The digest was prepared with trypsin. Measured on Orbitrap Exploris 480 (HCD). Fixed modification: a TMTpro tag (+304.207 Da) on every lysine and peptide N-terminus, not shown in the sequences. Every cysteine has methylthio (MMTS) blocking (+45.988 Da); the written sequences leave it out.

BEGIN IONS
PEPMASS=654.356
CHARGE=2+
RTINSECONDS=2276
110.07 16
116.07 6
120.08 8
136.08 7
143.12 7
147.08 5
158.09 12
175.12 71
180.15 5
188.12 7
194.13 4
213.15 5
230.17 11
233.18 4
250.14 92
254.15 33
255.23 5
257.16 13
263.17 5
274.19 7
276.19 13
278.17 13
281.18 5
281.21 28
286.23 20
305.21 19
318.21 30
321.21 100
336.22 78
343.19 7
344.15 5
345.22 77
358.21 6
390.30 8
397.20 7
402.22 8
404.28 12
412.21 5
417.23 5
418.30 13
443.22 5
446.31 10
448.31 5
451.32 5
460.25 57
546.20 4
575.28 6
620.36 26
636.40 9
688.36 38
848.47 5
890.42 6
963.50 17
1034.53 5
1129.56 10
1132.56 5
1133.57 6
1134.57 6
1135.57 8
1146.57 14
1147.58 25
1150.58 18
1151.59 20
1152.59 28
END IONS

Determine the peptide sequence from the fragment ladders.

The precursor at m/z 654.356 with charge 2+ has a neutral mass of 1306.697 Da.

y ladder, read from the C-terminal end, beginning with water plus a proton (19.018):
y1 175.12: +156.10 = R
y2 274.19: +99.07 = V
y3 345.22: +71.03 = A
y4 460.25: +115.03 = D
y5 575.28: +115.03 = D
y6 688.36: +113.08 = L/I
y8 890.42: +202.06 = a gap (could be A + M, or D + S, in either order)
Intact peptide (MH+) less the final y ion: 417.28 = L/I with the terminal +304.21

b ions read from the N-terminal end; the starting point is a proton (1.007):
b1 418.30: +417.29 = L/I with the terminal +304.21
b3 620.36: +202.06 = a gap (could be A + M, or D + S, in either order)
b5 848.47: +228.11 = a gap (could be D + L/I, or E + V, or M + P, in either order)
b6 963.50: +115.03 = D
b7 1034.53: +71.03 = A
Interval from the last b ion to the full peptide (MH+ less H2O): 255.16 = a gap (could be R + V, in either order)

These singly charged ions give only part of the sequence: L{202.06}LDDAVR. Mass does not tell L from I, so L stands for either.

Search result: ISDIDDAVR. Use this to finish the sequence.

202.06 = SD (calculated 202.059)
The whole peptide comes to 1306.705 Da, against 1306.697 measured.

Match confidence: secure, 99%
Annotation: 158.09 y1-NH3, 175.12 y1, 257.16 y2-NH3, 274.19 y2, 305.21 intact tag, 344.15 int(DID), 345.22 y3, 390.30 a1, 418.30 b1, 443.22 y4-NH3, 460.25 y4, 575.28 y5, 620.36 b3, 688.36 y6, 848.47 b5, 890.42 y8, 963.50 b6, 1034.53 b7